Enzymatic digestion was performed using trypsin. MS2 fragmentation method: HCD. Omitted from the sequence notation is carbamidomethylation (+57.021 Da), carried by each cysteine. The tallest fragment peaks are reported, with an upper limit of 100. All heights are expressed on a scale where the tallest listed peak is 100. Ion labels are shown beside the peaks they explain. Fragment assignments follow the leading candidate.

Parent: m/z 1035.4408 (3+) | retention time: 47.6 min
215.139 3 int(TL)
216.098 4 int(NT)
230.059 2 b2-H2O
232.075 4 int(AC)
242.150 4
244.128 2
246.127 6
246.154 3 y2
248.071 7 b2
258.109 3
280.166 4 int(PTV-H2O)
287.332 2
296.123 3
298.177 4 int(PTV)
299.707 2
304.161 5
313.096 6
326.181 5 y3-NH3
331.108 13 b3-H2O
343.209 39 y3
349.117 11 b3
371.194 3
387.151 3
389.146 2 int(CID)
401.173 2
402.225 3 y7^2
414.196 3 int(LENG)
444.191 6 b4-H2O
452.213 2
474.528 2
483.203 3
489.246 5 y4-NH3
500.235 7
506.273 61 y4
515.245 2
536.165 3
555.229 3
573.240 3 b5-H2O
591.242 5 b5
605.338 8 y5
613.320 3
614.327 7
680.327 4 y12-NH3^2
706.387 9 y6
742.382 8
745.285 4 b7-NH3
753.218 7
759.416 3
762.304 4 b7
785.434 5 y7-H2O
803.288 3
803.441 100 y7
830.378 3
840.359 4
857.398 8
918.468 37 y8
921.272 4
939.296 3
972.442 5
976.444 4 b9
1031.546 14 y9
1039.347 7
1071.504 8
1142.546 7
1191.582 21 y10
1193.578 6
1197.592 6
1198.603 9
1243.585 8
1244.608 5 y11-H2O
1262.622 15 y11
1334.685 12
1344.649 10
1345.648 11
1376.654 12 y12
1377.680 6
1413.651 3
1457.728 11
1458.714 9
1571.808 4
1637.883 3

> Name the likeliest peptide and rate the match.
CSTLENGITGCCCNTNACIDPTVYPAR - 99%

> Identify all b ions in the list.
b2, b3, b5, b7 and b9.

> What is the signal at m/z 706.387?
The ion observed at m/z 706.387 is y6. It represents the last 6 residues (TVYPAR), charge 1+.

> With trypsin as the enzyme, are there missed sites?
It has none.